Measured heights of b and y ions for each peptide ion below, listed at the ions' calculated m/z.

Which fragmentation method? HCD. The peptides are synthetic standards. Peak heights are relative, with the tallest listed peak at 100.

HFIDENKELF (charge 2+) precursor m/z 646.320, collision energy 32
166.0863 19 y1
279.1703 18 y2
285.1346 100 b2
398.2187 19 b3
442.7167 6 b7 2+
507.2380 44 b8 2+
513.2456 27 b4
536.3079 8 y4
563.7800 30 b9 2+
642.2882 27 b5
650.3508 4 y5
756.3311 36 b6
779.3934 4 y6
884.4261 19 b7
894.4203 7 y7
1007.5044 11 y8
1013.4687 8 b8
1154.5729 6 y9

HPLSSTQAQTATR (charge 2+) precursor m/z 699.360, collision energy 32
175.1190 7 y1
235.1190 100 b2
276.1666 3 y2
347.2037 3 y3
348.2030 7 b3
435.2350 2 b4
448.2514 6 y4
576.3100 6 y5
582.3044 2 y11 2+
630.8307 53 y12 2+
647.3471 13 y6
751.3734 1 b7
775.4057 11 y7
822.4105 1 b8
876.4534 12 y8
963.4854 20 y9
1050.5175 89 y10
1051.5167 41 b10
1122.5538 1 b11
1163.6014 80 y11
1260.6543 51 y12

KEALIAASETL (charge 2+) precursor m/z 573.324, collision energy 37
132.1019 60 y1
233.1496 100 y2
258.1448 17 b2
313.6972 4 b6 2+
329.1819 19 b3
349.2158 3 b7 2+
442.2660 27 b4
457.2531 2 b9 2+
555.3501 46 b5
626.3872 42 b6
697.4243 44 b7
784.4564 17 b8
913.4989 25 b9
1014.5466 5 b10

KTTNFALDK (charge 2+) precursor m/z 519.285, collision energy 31
147.1128 29 y1
230.1499 8 b2
262.1397 37 y2
331.1976 2 b3
375.2238 20 y3
445.2405 3 b4
446.2609 16 y4
455.2375 1 y8 2+
592.3090 6 b5
593.3293 16 y5
663.3461 13 b6
707.3723 14 y6
776.4301 11 b7
808.4199 68 y7
891.4570 31 b8
909.4677 100 y8

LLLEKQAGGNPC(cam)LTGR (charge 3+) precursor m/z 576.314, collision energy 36
175.1190 7 y1
227.1754 35 b2
232.1404 9 y2
333.1881 25 y3
340.2595 4 b3
352.1814 58 y6 2+
446.2722 49 y4
469.3021 3 b4
597.3970 1 b5
606.3028 52 y5
629.8197 11 y12 2+
694.3410 3 y13 2+
703.3556 100 y6
725.4556 4 b6
750.8830 5 y14 2+
796.4927 4 b7
807.4250 1 y15 2+
817.3985 5 y7
853.5142 1 b8
874.4200 6 y8
910.5356 4 b9
931.4414 24 y9
1002.4785 29 y10
1024.5786 6 b10
1130.5371 16 y11
1258.6321 3 y12

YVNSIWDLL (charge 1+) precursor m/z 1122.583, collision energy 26
245.1860 21 y2
263.1390 38 b2
377.1819 61 b3
464.2140 87 b4
546.2922 45 y4
577.2980 79 b5
763.3774 57 b6
878.4043 100 b7
991.4883 97 b8

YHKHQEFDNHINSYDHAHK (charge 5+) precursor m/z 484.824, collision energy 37
147.1128 54 y1
284.1717 46 y2
301.1295 100 b2
355.2088 22 y3
412.1959 18 b6 2+
485.7301 16 b7 2+
486.2201 20 y8 2+
492.2677 27 y4
543.2436 27 b8 2+
600.2651 20 b9 2+
607.2947 28 y5
668.7945 19 b10 2+
971.4330 14 y8